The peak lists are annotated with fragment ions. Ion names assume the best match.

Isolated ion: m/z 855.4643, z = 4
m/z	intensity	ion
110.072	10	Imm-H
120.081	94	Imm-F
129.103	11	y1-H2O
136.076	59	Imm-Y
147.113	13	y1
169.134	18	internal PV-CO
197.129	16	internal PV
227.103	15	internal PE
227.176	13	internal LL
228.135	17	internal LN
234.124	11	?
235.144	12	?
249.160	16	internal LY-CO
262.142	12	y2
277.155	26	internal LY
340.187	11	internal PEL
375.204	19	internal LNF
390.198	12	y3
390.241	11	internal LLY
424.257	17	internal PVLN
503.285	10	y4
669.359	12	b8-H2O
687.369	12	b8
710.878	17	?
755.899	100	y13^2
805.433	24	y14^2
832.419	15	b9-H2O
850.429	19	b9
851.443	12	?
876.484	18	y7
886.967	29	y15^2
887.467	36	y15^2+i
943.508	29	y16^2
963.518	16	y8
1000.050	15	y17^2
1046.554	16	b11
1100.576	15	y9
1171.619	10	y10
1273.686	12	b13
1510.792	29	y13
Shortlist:
1) LGSSAASLYPVLNFLLYVPELAHSPLYIQDK | almost certain, 99%
PTMs: none
Elemental formula: C162H248N36O45
Calculated monoisotopic mass: 3417.8224 Da
Error: +1.7 ppm
Bond coverage: 17 of 30
Protein match: GPI-anchor transamidase component PIGS (PIGS, Q96S52)
Protein positions: 311-341
Species: Homo sapiens
Order not fixed by the main ion series: L1-L8, P10-V11, L12-N13, P19-L21, P25-Y27

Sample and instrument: The material is from Homo sapiens. The sample: material: cells; extract: HLA class I bound peptides (immunoprecipitation); fraction: SCX fraction 3. How were the ions fragmented? By HCD.